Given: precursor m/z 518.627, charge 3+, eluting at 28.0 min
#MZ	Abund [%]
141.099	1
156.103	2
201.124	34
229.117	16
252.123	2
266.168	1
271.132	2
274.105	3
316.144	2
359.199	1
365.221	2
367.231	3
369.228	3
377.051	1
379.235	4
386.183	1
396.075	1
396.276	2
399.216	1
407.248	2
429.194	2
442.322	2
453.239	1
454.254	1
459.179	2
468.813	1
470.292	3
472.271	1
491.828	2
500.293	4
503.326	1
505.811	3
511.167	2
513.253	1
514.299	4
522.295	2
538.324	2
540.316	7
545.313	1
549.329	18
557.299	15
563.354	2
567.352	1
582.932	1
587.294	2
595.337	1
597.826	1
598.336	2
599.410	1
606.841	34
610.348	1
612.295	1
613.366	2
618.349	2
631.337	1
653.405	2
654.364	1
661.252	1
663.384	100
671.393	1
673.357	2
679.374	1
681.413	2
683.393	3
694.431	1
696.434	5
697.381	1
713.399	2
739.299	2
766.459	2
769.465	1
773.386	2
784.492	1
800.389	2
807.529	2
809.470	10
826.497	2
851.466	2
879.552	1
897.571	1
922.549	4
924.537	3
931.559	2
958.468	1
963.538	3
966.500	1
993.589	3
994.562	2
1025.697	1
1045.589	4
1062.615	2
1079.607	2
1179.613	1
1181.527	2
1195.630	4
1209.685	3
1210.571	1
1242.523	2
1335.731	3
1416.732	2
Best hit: DILDSALLRPGRID
Probability correct: 99%
Modifications: none; Chemical formula: C67H116N20O22; Theoretical neutral mass: 1552.8573 Da; Share of listed intensity explained: 63%; Bonds covered: 9 of 13; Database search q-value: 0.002
Assignments:
201.124 → a(2)
229.117 → b(2)
274.105 → DSA internal
470.292 → y(8)²⁺
505.811 → y(9)²⁺
540.316 → y(10)-H2O²⁺
549.329 → y(10)²⁺
557.299 → y(5)
597.826 → y(11)-H2O²⁺
598.336 → y(11)-NH3²⁺
606.841 → y(11)²⁺
654.364 → b(12)²⁺
663.384 → y(12)²⁺
713.399 → y(6)
809.470 → y(7)-NH3
826.497 → y(7)
922.549 → y(8)-NH3
993.589 → y(9)-NH3
1195.630 → y(11)-NH3

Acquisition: Source species: Homo sapiens. HLA-DQ affinity purification with SPVL3 antibody from cell pellets, acid elution, offline C18 RP-HPLC fractionation at pH 2 (2-min fractions), with iRT peptides added; nanoLC C18 gradient, TripleTOF 5600, positive mode IDA with CID. Experimental condition: run type: fraction series; strain: IHW09013; material: HLA-homozygous B lymphoblastoid cells; medium: RPMI with 15% fetal bovine serum and sodium pyruvate; extract: HLA-DQ-bound peptides (SPVL3 antibody affinity eluate); fraction: RP-HPLC fraction 23. Keep in mind that nobody digested this sample with a protease before measuring it. The peptides were measured on TripleTOF 5600.